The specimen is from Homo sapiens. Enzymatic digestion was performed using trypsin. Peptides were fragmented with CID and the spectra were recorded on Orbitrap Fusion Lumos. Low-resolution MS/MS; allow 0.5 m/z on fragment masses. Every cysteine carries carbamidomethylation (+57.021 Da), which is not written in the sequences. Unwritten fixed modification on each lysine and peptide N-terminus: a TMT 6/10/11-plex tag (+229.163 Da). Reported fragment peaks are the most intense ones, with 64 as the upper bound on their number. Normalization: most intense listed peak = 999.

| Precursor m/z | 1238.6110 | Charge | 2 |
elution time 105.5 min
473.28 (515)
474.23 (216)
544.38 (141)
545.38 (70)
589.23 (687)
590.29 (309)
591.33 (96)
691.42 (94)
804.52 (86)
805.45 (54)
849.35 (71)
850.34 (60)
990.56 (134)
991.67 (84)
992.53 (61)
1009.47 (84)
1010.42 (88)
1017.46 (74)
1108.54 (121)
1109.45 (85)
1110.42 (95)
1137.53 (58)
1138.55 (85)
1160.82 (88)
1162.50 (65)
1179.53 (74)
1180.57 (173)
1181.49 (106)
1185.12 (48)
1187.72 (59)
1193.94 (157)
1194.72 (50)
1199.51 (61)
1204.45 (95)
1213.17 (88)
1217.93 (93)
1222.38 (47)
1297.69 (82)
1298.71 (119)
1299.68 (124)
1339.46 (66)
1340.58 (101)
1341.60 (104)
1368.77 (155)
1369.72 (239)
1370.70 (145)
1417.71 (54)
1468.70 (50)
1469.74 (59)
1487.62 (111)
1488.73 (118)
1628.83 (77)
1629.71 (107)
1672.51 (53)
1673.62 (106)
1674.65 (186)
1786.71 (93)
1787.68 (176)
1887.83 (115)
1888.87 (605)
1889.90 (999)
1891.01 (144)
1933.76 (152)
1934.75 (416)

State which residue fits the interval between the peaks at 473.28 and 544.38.
The step is 71.10; alanine (A) has residue mass 71.04 and matches it.

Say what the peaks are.
473.28 -> y2 +PK; 544.38 -> y3 +A; 691.42 -> y4 +F; 804.52 -> y5 +L; 990.56 -> y7 +GE; 1137.53 -> y8 +F; 1297.69 -> y9 +C; 1368.77 -> y10 +A; 1887.83 -> y14; 474.23 -> b2 +DE; 589.23 -> b3 +D; 849.35 -> b5 +PY; 1009.47 -> b6 +C; 1108.54 -> b7 +V; 1179.53 -> b8 +A; 1339.46 -> b9 +C; 1162.50 -> b8-NH3; 1468.70 -> b10-H2O; 590.29 -> b3+i; 805.45 -> y5+i; 991.67 -> y7+i; 1109.45 -> b7+i

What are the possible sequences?
DEDPYCVACFGELFAPK
P(correct): 99%

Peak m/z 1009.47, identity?
Peak at m/z 1009.47, assigned b6: the first 6 residues (DEDPYC), charge 1+.